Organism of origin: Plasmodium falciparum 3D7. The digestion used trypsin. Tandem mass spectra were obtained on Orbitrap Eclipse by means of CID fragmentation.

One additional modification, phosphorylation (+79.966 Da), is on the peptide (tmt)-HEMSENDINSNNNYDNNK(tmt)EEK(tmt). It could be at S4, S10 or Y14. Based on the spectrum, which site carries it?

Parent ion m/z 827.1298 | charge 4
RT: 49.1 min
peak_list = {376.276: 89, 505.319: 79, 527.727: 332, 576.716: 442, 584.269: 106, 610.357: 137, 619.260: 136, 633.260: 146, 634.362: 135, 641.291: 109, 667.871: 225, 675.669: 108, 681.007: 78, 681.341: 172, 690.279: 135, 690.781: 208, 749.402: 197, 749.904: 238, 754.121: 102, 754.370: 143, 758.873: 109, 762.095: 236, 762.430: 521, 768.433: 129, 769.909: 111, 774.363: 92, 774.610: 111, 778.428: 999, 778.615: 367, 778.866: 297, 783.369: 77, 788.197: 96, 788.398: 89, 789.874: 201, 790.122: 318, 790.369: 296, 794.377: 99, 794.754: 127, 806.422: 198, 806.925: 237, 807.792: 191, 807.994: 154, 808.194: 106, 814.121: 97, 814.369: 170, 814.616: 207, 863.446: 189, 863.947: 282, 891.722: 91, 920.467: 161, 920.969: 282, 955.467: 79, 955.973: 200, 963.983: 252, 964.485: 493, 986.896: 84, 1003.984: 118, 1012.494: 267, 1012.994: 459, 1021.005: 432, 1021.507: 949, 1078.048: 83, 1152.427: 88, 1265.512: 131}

It sits on S4: (tmt)-HEMS(ph)ENDINSNNNYDNNK(tmt)EEK(tmt). The observation of b(7)++ at 576.716, y(12)++ at 963.983 and y(13)++ at 1021.005 is consistent with S4 and inconsistent with S10. The fragment evidence, b(7)++ at 576.716, y(12)++ at 963.983 and y(13)++ at 1021.005, agrees with S4 but not with Y14.

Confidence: firm, 99%
Peak identities: {"376.28": "y(1)", "505.32": "y(2)", "634.36": "y(3)", "610.36": "y(6)++", "667.87": "y(7)++", "749.40": "y(8)++", "806.42": "y(9)++", "863.45": "y(10)++", "920.47": "y(11)++", "963.98": "y(12)++", "1021.01": "y(13)++", "681.01": "y(13)+++", "1152.43": "b(7)", "576.72": "b(7)++", "1265.51": "b(8)", "633.26": "b(8)++", "690.28": "b(9)++", "955.47": "y(12)-NH3++", "1012.49": "y(13)-NH3++", "527.73": "b(7)-H3PO4++", "584.27": "b(8)-H3PO4++", "641.29": "b(9)-H3PO4++", "681.34": "y(13)+++ iso1", "690.78": "b(9)++ iso1", "749.90": "y(8)++ iso1", "806.93": "y(9)++ iso1", "863.95": "y(10)++ iso1", "920.97": "y(11)++ iso1", "964.49": "y(12)++ iso1", "1012.99": "y(13)-NH3++ iso1", "1021.51": "y(13)++ iso1"}